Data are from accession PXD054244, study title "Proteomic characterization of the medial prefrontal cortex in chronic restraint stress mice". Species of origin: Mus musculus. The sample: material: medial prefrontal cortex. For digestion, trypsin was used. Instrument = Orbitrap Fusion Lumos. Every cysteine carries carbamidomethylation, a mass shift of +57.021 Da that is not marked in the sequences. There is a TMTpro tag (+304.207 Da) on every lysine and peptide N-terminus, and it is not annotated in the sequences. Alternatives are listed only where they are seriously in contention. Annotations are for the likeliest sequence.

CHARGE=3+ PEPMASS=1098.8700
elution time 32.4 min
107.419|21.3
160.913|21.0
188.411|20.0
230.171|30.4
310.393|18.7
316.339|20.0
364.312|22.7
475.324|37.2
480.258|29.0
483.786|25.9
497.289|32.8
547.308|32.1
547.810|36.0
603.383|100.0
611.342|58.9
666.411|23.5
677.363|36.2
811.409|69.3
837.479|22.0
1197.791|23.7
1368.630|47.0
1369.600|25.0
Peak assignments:
ion	m/z
y5	497.29
y8 +GEQ	811.41
b2 +AV	475.32
b3 +Q	603.38
b7 2+	547.31
b8 2+ +Q	611.34
y5-NH3	480.26
b7 2+ isotope	547.81
Leading candidate: AVQPHQQQMFGEELPESQDGEQPGPAR
Confidence: 90%
Chemical formula: C134[13C]7H217N39[15N]2O48S | Calculated mass: 3293.5696 Da | Precursor error: +5.6 ppm | Explained intensity: 53% | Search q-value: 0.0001